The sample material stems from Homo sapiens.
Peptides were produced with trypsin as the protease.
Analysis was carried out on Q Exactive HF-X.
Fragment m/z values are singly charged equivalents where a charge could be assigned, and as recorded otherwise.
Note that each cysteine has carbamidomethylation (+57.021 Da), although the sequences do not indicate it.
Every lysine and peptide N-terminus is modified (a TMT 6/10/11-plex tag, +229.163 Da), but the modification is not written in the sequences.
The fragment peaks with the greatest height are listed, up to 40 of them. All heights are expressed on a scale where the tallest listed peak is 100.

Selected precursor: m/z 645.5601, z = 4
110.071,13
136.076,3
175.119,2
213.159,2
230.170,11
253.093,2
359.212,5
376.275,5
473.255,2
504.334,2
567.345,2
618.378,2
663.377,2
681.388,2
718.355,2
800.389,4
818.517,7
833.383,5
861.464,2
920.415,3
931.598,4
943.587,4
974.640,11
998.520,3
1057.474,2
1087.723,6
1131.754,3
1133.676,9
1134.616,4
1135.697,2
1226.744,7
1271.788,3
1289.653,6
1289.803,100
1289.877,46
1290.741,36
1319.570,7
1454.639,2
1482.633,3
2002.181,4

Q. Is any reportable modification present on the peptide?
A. None to report.

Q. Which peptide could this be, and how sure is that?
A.
* ASASGDDSHFDYVHDQNQK (confidence 99%)

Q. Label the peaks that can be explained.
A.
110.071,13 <H immonium>
136.076,3 <Y immonium>
175.119,2 <?>
213.159,2 <?>
230.170,11 <tag ion>
253.093,2 <?>
359.212,5 <?>
376.275,5 <y1>
473.255,2 <?>
504.334,2 <y2>
567.345,2 <?>
618.378,2 <y3>
663.377,2 <?>
681.388,2 <?>
718.355,2 <b6>
800.389,4 <?>
818.517,7 <?>
833.383,5 <b7>
861.464,2 <y5>
920.415,3 <b8>
931.598,4 <?>
943.587,4 <?>
974.640,11 <?>
998.520,3 <y6>
1057.474,2 <b9>
1087.723,6 <?>
1131.754,3 <?>
1133.676,9 <?>
1134.616,4 <?>
1135.697,2 <?>
1226.744,7 <?>
1271.788,3 <?>
1289.653,6 <?>
1289.803,100 <?>
1289.877,46 <?>
1290.741,36 <?>
1319.570,7 <b11>
1454.639,2 <a12>
1482.633,3 <b12>
2002.181,4 <?>

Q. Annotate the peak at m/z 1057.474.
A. The m/z 1057.474 peak is b9, meaning the first 9 residues (ASASGDDSH), charge 1+.

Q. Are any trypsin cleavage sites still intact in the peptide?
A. Missed cleavages: none.

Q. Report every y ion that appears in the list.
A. y1, y2, y3, y5 and y6.

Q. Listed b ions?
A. b6, b7, b8, b9, b11 and b12.